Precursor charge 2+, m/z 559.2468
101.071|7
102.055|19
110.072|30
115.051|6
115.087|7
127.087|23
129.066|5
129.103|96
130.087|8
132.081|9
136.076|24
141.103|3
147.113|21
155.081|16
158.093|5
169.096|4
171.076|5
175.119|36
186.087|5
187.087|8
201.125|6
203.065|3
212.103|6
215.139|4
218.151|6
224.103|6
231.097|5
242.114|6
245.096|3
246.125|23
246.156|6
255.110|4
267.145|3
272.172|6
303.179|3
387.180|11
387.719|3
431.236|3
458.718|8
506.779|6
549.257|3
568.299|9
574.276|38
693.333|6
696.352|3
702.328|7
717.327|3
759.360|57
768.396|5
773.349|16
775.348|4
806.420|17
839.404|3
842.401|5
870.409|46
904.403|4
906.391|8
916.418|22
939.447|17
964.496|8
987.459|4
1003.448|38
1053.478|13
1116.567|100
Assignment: GGPM[Oxidation]GGAPMGGGR (99%)
Monoisotopic mass: 1116.4804 Da; Precursor mass error: -1.3 ppm; Cleavages seen: 6 of 12; Taxon: Trypanosoma brucei; Neutral mass: 1116.479 Da
Fragment annotation: y1 = 175.119, y6 = 574.276, y8 = 702.328, y9 = 759.360, y10 = 906.391, y11 = 1003.448, b2 = 115.051, b3 = 212.103, y1-NH3 = 158.093, y11-CH4SO = 939.447, internal-GGA = 186.087

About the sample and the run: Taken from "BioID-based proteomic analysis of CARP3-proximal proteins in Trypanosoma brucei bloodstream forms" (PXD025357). Derived from Trypanosoma brucei. Experimental condition: material: cells; time: bloodstream form. Digestion protease: trypsin. The data come from Q Exactive. These are deconvoluted peaks, so an ion of higher charge, the precursor included, can appear at its 1+ m/z.